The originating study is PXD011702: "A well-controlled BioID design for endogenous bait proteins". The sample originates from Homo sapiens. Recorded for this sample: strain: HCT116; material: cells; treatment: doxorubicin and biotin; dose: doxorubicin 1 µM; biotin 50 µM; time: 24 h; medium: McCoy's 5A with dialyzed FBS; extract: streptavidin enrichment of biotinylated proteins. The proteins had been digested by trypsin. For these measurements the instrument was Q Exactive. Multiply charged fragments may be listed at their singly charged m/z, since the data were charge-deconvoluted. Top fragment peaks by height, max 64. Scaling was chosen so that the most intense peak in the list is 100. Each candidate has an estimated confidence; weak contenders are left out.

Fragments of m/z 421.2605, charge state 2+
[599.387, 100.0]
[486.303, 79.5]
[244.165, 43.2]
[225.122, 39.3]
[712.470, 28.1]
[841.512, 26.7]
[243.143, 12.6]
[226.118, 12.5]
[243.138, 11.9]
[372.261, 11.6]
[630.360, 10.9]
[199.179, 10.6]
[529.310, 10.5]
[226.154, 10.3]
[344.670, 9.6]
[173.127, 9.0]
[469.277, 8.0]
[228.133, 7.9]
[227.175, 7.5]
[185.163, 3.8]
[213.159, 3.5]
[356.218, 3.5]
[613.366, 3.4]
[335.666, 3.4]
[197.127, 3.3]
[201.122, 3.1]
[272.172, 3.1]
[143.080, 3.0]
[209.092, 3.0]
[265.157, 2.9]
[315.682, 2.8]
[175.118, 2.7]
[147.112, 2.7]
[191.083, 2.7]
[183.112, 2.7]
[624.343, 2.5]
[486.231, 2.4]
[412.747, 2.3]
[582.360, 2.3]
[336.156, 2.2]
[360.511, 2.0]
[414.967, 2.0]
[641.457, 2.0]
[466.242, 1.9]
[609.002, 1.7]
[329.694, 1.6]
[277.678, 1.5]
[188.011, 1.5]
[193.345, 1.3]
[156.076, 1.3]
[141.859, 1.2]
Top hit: (ac)-SLLNKPK (very strong, 99%)
Modifications: acetylation on the N-terminus; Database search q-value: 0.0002; Protein's organism: Homo sapiens; Observed mass: 840.506 Da; Residues the ladder does not order: none
Assignments: 147.112 (y(1)); 199.179 (int LL-CO); 225.122 (b(2)-H2O); 226.154 (y(2)-H2O); 227.175 (int LL); 228.133 (int LN); 243.143 (int NK); 244.165 (y(2)); 356.218 (b(3)); 372.261 (y(3)); 412.747 (precursor-NH3 2+); 469.277 (y(4)-NH3); 486.303 (y(4)); 582.360 (y(5)-NH3); 599.387 (y(5)); 712.470 (y(6)); 841.512 (precursor)